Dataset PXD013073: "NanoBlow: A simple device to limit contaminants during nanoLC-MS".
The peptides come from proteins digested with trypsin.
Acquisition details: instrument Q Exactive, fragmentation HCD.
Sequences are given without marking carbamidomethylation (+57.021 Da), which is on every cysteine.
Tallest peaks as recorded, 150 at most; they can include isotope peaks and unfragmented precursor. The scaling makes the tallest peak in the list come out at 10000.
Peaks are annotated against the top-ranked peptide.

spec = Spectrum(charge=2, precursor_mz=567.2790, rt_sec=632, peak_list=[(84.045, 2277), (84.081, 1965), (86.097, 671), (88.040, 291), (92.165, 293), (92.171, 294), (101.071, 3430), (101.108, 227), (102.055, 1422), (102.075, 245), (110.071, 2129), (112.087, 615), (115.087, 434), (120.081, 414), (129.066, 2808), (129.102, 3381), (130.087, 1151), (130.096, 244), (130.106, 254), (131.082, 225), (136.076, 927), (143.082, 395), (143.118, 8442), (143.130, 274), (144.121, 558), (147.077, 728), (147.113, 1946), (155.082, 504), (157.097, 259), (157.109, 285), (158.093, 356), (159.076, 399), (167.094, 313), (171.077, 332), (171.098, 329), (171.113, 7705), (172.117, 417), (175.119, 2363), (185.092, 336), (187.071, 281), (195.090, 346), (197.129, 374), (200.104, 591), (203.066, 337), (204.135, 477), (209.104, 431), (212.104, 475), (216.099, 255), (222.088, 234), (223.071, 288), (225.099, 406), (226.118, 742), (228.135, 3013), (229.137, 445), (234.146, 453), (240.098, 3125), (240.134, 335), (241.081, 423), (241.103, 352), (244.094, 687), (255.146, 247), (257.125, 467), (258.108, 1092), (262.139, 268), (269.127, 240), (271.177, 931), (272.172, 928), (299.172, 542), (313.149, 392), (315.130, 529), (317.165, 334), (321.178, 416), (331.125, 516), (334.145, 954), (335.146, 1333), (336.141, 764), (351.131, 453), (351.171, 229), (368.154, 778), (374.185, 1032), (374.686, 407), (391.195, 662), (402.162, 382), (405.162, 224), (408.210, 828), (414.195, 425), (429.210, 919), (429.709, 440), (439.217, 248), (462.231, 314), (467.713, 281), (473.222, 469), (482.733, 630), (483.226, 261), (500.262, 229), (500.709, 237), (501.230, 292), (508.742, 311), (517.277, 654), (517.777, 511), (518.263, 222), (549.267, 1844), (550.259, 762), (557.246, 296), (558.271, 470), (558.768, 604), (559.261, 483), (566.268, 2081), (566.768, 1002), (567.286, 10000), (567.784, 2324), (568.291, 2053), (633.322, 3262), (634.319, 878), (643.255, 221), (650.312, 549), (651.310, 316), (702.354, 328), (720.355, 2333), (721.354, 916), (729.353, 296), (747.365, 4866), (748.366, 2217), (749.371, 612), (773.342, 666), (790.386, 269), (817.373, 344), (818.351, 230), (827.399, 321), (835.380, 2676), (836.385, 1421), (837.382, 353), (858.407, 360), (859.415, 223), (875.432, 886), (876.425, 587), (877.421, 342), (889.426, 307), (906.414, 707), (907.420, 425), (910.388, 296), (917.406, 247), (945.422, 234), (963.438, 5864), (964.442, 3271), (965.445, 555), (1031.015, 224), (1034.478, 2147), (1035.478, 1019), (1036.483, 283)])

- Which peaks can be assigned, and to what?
  y1 at 147.11; y2 at 234.15; y3 at 321.18; y4 at 408.21; y6 at 633.32; y6++ at 317.17; y7 at 720.36; y8 at 835.38; y9 at 906.41; y10 at 963.44; y11 at 1034.48; b2 at 171.11; b3 at 228.14; b4 at 299.17; b5 at 414.20; b6 at 501.23; y1-H2O at 129.10; y1-NH3 at 130.09; y8-H2O at 817.37; y8-NH3 at 818.35; y10-H2O at 945.42; y10-H2O++ at 473.22; b6-H2O at 483.23; a2 at 143.12; a4 at 271.18; precursor-H2O++ at 558.27; precursor-NH3++ at 558.77; internal-AG at 129.07; internal-SP-CO at 157.10; internal-AD-CO at 159.08; internal-SP at 185.09; internal-AD at 187.07; internal-AGA at 200.10; internal-DS at 203.07; internal-QS at 216.10; internal-PQ at 226.12; internal-GAD at 244.09; internal-SPQ at 313.15; internal-AGAD at 315.13; internal-GADS at 331.13; imm. Q-NH3 at 84.05; imm. K-NH3 at 84.08; imm. D at 88.04; imm. Q at 101.07; imm. K at 101.11; imm. Q isotope at 102.08; y1-H2O isotope at 130.11; a2 isotope at 144.12; b2 isotope at 172.12; b3 isotope at 229.14; y6 isotope at 634.32; y7 isotope at 721.35; y8 isotope at 836.39; y8 2nd isotope at 837.38; y9 isotope at 907.42; y10 isotope at 964.44; y10 2nd isotope at 965.45; y11 isotope at 1035.48; y11 2nd isotope at 1036.48

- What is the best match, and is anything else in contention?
  VAGADSPQSSSK, probability 0.99